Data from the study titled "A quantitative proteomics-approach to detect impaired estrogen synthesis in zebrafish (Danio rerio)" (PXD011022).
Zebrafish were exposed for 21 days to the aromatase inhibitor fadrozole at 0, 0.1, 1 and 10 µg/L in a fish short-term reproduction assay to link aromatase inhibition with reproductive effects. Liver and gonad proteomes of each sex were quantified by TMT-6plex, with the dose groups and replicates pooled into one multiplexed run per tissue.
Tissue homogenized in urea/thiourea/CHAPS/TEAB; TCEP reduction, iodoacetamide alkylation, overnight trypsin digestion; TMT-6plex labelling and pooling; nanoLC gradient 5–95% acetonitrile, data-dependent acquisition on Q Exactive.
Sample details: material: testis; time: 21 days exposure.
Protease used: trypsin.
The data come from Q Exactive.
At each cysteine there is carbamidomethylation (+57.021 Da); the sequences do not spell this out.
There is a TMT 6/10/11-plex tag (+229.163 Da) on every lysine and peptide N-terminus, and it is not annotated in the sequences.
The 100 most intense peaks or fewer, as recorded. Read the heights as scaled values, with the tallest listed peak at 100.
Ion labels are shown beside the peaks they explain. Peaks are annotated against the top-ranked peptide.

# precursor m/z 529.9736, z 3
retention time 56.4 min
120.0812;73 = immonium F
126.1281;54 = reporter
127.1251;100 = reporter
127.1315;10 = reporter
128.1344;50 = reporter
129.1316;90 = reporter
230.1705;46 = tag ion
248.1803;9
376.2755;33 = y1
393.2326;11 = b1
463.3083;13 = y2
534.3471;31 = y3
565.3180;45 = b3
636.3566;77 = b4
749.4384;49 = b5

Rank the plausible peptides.
#1 YATALFSAASK 99%

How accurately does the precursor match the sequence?
theoretical_mz=529.9764; error=-5.3 ppm.

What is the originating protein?
ATP synthase peripheral stalk subunit OSCP, mitochondrial (atp5po, Q6DRD1), residues 38 to 48.

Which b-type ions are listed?
b1, b3, b4 and b5.